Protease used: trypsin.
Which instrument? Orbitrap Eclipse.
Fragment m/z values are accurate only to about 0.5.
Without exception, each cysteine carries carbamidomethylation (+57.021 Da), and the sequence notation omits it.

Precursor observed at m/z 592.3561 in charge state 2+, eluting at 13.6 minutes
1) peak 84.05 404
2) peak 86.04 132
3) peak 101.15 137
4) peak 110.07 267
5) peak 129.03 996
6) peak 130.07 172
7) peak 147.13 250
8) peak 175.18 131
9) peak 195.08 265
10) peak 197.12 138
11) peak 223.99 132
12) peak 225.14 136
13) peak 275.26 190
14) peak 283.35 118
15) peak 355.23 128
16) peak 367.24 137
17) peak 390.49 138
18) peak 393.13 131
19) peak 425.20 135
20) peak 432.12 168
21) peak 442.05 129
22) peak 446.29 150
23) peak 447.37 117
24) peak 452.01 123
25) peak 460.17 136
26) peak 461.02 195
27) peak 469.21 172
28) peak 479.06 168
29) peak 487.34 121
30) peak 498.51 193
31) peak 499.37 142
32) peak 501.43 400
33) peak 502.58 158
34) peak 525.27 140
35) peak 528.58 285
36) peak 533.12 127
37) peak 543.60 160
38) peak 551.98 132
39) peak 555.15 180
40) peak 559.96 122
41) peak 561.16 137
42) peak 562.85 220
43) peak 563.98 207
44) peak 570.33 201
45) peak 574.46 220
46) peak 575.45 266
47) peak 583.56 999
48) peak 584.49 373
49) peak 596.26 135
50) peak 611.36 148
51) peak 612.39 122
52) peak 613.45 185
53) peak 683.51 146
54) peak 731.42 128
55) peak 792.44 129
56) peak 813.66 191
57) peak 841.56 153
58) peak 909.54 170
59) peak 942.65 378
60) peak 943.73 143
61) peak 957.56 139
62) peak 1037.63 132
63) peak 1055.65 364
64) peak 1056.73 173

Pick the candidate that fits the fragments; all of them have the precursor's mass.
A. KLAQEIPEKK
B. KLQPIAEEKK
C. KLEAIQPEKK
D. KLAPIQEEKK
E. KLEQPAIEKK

Final answer: C, KLEAIQPEKK. Matches among the b and y ions: 11 for A, 9 for B, 13 for C, 9 for D and 11 for E.

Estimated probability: 99%
Fragment annotation:
mz,ion
86.04,immonium L/I
101.15,a1
129.03,y1-H2O
147.13,y1
225.14,b2-NH3
275.26,y2
425.20,b4-NH3
501.43,y4
502.58,y4 13C
528.58,y9++
583.56,prec-H2O++
611.36,y5-H2O
683.51,b6
813.66,y7
909.54,b8
942.65,y8
943.73,y8 13C
1037.63,b9
1055.65,y9
1056.73,y9 13C